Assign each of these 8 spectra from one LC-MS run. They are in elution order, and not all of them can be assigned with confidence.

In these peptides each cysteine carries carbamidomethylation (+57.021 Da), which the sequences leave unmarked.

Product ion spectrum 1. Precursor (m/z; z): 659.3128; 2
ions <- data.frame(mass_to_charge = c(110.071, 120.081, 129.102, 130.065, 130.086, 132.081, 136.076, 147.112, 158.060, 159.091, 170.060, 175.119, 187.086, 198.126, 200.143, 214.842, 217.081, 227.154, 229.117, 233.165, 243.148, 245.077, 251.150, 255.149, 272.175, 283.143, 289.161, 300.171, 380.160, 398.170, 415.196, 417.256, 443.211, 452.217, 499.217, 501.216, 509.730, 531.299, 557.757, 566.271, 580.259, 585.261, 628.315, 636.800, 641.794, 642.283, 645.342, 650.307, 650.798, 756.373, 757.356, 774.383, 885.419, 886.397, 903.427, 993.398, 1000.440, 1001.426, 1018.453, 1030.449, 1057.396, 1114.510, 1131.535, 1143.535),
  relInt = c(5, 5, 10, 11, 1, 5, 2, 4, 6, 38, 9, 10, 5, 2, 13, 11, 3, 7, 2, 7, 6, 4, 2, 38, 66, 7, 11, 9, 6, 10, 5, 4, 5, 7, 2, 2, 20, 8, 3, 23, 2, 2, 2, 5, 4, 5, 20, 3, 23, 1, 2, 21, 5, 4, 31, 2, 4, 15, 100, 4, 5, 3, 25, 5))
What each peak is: nothing assigned
Likeliest peptide: unknown
Observed mass: 1316.611 Da

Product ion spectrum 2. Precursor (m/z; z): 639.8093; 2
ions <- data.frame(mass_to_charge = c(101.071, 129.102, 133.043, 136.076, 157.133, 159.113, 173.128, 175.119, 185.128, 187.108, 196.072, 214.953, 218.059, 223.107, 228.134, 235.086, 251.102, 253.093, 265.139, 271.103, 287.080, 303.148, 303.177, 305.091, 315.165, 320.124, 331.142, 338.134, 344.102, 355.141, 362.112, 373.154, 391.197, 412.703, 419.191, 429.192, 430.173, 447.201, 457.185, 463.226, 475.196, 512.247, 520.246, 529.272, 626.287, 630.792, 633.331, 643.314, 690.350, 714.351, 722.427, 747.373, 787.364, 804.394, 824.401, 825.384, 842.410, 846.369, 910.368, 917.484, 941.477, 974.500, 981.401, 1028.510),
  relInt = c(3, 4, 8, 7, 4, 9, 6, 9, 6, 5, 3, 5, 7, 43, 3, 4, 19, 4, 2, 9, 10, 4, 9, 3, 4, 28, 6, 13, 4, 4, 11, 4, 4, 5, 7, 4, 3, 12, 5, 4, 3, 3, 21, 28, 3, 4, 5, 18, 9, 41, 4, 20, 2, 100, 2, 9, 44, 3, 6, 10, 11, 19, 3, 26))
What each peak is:
m/z 175.12: y1
m/z 529.27: y5
m/z 643.31: y6
m/z 714.35: y7
m/z 842.41: y8
m/z 941.48: y9
m/z 1028.51: y10
m/z 251.10: b2
m/z 338.13: b3
m/z 512.25: y5-NH3
m/z 626.29: y6-NH3
m/z 824.40: y8-H2O
m/z 825.38: y8-NH3
m/z 412.70: y8-H2O++
m/z 320.12: b3-H2O
m/z 419.19: b4-H2O
m/z 223.11: a2
m/z 159.11: int. SV-CO
m/z 187.11: int. SV
m/z 228.13: int. VQ
m/z 315.17: int. SVQ
m/z 101.07: immonium Q
m/z 136.08: immonium Y
Likeliest peptide: SYSVQANPE[Methyl]GGR (fair, 70%); else SYSVQANPEGGR[Methyl] (speculative, 10%)
The doubt is over which residue is modified.
Observed mass: 1277.604 Da

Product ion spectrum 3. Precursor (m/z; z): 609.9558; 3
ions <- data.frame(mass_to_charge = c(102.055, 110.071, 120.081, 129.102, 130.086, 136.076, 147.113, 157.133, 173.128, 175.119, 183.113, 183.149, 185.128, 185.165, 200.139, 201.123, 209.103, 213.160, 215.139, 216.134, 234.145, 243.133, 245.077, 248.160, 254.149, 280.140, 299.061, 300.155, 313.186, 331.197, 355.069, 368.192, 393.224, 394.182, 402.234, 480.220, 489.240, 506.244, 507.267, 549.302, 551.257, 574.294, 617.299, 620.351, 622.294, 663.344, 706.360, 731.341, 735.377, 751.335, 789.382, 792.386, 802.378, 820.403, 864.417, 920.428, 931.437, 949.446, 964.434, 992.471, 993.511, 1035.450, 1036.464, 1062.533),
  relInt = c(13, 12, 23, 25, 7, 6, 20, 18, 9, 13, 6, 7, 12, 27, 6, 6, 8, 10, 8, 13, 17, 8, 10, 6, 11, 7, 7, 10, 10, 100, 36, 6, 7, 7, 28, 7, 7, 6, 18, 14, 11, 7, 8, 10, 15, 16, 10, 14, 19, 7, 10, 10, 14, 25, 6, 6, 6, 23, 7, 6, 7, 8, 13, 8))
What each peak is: nothing assigned
Likeliest peptide: unidentified
Observed mass: 1826.846 Da

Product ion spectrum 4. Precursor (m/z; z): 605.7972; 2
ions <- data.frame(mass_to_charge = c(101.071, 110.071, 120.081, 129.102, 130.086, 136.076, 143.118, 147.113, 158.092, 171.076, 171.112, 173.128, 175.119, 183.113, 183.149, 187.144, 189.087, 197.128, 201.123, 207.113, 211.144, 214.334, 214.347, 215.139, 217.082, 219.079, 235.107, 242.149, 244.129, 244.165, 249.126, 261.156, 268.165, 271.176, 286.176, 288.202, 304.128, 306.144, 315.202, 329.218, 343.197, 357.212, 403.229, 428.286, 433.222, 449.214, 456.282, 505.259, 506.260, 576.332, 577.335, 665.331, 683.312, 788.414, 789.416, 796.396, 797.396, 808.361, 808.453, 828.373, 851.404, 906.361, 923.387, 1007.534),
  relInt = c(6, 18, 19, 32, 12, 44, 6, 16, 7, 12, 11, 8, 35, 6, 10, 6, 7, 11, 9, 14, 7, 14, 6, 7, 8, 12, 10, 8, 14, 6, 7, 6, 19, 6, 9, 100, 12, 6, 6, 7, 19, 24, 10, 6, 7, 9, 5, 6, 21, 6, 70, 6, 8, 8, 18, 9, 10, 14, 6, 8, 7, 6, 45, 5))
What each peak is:
m/z 175.12: y1
m/z 288.20: y2
m/z 403.23: y3
m/z 665.33: y5
m/z 449.21: b3
m/z 808.36: b6
m/z 923.39: b7
m/z 158.09: y1-NH3
m/z 271.18: y2-NH3
m/z 906.36: b7-NH3
m/z 120.08: immonium F
m/z 136.08: immonium Y
Likeliest peptide: RYEPFN[Deamidated]DIR (good, 95%)
Bonds covered: 5 of 8 | Observed mass: 1209.580 Da

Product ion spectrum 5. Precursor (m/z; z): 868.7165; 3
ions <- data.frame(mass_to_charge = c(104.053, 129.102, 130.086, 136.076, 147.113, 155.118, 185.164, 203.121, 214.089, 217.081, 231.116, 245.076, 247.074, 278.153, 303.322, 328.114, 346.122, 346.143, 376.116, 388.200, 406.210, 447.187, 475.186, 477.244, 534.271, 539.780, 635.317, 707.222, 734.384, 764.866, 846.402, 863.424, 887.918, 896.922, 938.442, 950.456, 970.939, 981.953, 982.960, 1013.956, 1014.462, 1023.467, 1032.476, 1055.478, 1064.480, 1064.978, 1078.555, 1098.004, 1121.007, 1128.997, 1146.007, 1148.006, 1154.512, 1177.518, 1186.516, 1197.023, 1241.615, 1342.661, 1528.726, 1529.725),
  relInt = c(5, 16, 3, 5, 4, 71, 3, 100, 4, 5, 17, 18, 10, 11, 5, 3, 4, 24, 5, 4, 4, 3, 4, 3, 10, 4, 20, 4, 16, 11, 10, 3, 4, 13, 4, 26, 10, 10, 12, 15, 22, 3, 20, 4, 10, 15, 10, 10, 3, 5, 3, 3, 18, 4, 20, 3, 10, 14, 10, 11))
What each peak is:
m/z 147.11: y1
m/z 278.15: y2
m/z 406.21: y3
m/z 477.24: y4
m/z 534.27: y5
m/z 635.32: y6
m/z 734.38: y7
m/z 863.42: y8
m/z 950.46: y9
m/z 1078.56: y10
m/z 539.78: y10++
m/z 1241.62: y11
m/z 1342.66: y12
m/z 1528.73: y14
m/z 764.87: y14++
m/z 846.40: y15++
m/z 896.92: y16++
m/z 1013.96: y18++
m/z 1064.48: y19++
m/z 1129.00: y20++
m/z 1186.52: y21++
m/z 231.12: b2
m/z 346.14: b3
m/z 475.19: b4
m/z 129.10: y1-H2O
m/z 130.09: y1-NH3
m/z 388.20: y3-H2O
m/z 887.92: y16-H2O++
m/z 981.95: y18-CH4SO++
m/z 1032.48: y19-CH4SO++
m/z 1055.48: y19-H2O++
m/z 1154.51: y21-CH4SO++
m/z 1177.52: y21-H2O++
m/z 203.12: a2
m/z 447.19: a4
m/z 217.08: int. SE
m/z 245.08: int. DE
m/z 247.07: int. MD
m/z 328.11: int. DET-H2O
m/z 346.12: int. DET
m/z 376.12: int. MDE
m/z 104.05: immonium M
m/z 136.08: immonium Y
m/z 1014.46: y18++ 13C
m/z 1064.98: y19++ 13C
m/z 1529.73: y14 13C
Likeliest peptide: VMDETSM[Oxidation]TYGETYKSEVTGAQMK picked at isotope +2 (firm, 99%)
Bonds covered: 19 of 22 | Observed mass: 2603.128 Da (M+2 peak)

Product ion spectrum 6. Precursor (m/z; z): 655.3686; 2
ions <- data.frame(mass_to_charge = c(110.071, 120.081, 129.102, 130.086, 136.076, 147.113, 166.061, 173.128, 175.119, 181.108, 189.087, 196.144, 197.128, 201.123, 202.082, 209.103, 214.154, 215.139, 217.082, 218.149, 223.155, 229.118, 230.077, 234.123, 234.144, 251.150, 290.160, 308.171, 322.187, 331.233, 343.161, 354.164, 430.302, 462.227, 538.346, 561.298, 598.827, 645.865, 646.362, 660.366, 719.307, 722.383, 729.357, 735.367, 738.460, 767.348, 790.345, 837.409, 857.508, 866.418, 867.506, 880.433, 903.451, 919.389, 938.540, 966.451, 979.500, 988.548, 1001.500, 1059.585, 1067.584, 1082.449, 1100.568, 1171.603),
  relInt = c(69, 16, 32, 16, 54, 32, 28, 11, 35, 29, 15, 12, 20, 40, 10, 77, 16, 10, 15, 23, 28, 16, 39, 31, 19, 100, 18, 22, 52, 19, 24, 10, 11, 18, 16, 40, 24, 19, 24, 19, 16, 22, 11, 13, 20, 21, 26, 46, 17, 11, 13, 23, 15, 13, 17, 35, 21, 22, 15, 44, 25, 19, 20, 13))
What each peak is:
m/z 175.12: y1
m/z 538.35: y4
m/z 738.46: y6
m/z 867.51: y7
m/z 938.54: y8
m/z 1067.58: y9
m/z 354.16: b3-NH3
m/z 214.15: a2
m/z 645.87: prec-H2O++
m/z 110.07: immonium H
m/z 646.36: prec-H2O++ 13C
Likeliest peptide: QLEAESIHILR picked at isotope +1 (tentative, 45%); else QLEAESIHIIR picked at isotope +1 (tentative, 45%)
Leucine and isoleucine cannot be told apart here.
Observed mass: 1308.723 Da (M+1 peak)

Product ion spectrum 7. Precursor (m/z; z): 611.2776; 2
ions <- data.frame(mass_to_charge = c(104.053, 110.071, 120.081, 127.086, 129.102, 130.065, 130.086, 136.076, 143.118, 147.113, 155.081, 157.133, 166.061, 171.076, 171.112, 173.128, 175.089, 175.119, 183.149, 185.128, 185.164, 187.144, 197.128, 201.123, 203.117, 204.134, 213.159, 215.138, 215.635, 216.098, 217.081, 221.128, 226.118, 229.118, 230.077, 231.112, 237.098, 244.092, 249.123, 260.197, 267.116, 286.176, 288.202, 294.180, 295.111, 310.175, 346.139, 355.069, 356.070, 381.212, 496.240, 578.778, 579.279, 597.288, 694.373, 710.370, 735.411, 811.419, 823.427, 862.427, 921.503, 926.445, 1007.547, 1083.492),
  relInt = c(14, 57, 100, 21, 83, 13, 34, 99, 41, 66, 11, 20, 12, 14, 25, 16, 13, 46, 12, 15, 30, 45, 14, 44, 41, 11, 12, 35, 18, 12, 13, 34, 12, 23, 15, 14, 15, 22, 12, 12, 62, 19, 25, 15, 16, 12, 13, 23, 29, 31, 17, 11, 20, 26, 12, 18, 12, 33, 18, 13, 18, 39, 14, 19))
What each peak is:
m/z 147.11: y1
m/z 294.18: y2
m/z 381.21: y3
m/z 496.24: y4
m/z 597.29: y5
m/z 710.37: y6
m/z 811.42: y7
m/z 926.45: y8
m/z 295.11: b2
m/z 129.10: y1-H2O
m/z 130.09: y1-NH3
m/z 579.28: y5-H2O
m/z 231.11: b2-CH4SO
m/z 346.14: b3-CH4SO
m/z 267.12: a2
m/z 578.78: prec-CH4SO++
m/z 104.05: immonium M
m/z 120.08: immonium F
Likeliest peptide: M[Oxidation]FDTLTDSFK picked at isotope +1 (good, 90%)
Bonds covered: 8 of 9 | Observed mass: 1220.541 Da (M+1 peak)

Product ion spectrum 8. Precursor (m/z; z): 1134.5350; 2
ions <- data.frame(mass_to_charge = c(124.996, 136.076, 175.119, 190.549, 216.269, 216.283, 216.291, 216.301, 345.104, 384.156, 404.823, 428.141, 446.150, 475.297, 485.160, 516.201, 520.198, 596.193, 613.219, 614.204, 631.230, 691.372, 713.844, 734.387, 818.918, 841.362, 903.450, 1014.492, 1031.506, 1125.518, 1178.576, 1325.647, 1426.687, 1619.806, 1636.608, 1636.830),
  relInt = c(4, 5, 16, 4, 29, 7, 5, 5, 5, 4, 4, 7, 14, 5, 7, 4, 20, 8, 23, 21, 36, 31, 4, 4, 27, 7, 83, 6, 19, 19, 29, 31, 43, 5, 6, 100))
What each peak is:
m/z 175.12: y1
m/z 475.30: y4
m/z 691.37: y6
m/z 903.45: y8
m/z 1031.51: y9
m/z 1178.58: y10
m/z 1325.65: y11
m/z 1426.69: y12
m/z 713.84: y12++
m/z 1636.83: y14
m/z 818.92: y14++
m/z 345.10: b4
m/z 446.15: b5
m/z 631.23: b7
m/z 841.36: b9
m/z 1619.81: y14-NH3
m/z 428.14: b5-H2O
m/z 485.16: b6-H2O
m/z 613.22: b7-H2O
m/z 614.20: b7-NH3
m/z 1125.52: prec-NH3++
m/z 734.39: int. PITFFQ
Likeliest peptide: N[Deamidated]GGDTGQPITFFQPDSETAKR picked at isotope +1 (good, 90%)
Bonds covered: 11 of 20 | Observed mass: 2267.055 Da (M+1 peak)

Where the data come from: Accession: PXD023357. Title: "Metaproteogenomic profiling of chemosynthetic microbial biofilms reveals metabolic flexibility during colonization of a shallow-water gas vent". The digesting enzyme was trypsin.